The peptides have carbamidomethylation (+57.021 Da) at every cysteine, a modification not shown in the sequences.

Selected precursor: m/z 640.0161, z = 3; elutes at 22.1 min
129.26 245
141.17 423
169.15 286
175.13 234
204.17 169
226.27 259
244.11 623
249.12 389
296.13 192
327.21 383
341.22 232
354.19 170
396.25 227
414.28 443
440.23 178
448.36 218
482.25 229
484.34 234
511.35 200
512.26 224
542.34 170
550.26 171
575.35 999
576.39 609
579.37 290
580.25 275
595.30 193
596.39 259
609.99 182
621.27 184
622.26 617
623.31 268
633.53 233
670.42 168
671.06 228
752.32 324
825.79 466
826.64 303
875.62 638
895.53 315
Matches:
  APPPSGSAVSTAPQQKPIGK: 0.90
Calculated mass: 1917.0320 Da
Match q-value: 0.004
Protein match: SRSF protein kinase 2 (SRPK2, P78362)
Residues: 244-263
Measured neutral mass: 1917.026 Da
Fragment assignments:
204.17 y2+ +GK
414.28 y4+ +PI
542.34 y5+ +K
670.42 y6+ +Q
895.53 y8+ +PQ
448.36 y8++
875.62 y18++
169.15 b2+ +AP
512.26 b12++
396.25 y4-H2O+
141.17 a2+

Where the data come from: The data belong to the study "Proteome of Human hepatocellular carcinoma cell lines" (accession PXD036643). The sample was sourced from Homo sapiens. Experimental condition: run type: fraction series; strain: HCCLM3; material: cultured cells; health: hepatocellular carcinoma; medium: DMEM with 10% fetal bovine serum; extract: whole-cell lysate tryptic peptides, high-pH reversed-phase fractionated; fraction: 4. The protease used was trypsin. Mass spectrometer: Q Exactive HF. Fragmentation method: HCD. Fragment m/z values are accurate only to about 0.5.